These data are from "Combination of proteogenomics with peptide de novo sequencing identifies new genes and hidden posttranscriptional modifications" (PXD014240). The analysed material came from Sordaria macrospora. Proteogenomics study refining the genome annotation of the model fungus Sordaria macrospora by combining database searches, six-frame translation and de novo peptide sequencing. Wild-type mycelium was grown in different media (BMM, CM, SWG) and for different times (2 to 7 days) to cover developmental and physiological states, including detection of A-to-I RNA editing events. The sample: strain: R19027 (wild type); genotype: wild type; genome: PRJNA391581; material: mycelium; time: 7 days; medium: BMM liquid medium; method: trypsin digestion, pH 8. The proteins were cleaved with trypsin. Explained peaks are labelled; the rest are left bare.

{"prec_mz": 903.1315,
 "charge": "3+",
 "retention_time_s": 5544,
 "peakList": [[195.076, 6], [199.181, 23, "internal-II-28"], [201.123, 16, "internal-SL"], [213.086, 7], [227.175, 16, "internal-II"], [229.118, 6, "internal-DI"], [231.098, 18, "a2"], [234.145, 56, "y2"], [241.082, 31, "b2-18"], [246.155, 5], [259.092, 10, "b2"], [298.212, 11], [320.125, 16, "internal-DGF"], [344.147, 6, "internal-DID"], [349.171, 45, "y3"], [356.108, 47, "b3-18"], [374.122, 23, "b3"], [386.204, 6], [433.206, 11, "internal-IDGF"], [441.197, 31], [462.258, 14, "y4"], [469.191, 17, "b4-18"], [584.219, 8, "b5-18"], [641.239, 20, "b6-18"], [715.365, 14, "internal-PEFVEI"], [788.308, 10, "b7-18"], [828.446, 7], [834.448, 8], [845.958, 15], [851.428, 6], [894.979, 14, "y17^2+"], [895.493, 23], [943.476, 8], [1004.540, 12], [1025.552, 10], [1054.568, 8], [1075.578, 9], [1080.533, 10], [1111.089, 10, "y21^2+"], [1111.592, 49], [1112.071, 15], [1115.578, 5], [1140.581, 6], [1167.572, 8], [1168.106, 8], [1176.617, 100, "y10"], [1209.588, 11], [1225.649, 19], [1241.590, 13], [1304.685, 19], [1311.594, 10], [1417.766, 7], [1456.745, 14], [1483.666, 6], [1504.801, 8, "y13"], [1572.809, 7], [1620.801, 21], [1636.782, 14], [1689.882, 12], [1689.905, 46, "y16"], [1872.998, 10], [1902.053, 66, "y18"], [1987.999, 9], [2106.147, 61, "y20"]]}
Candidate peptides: {"EEDIDGFLVGGASLKPEFVEIIN[Deamidated]SK": "secure"}
Molecular formula: C122H191N27O42
Mass error: +3.2 ppm
Explained intensity: 62%
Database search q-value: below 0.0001
Species: Sordaria macrospora
Measured neutral mass: 2706.373 Da
Stretches of unproven order: G6-F7, G10-A12, S13-K15, P16-I21, S24-K25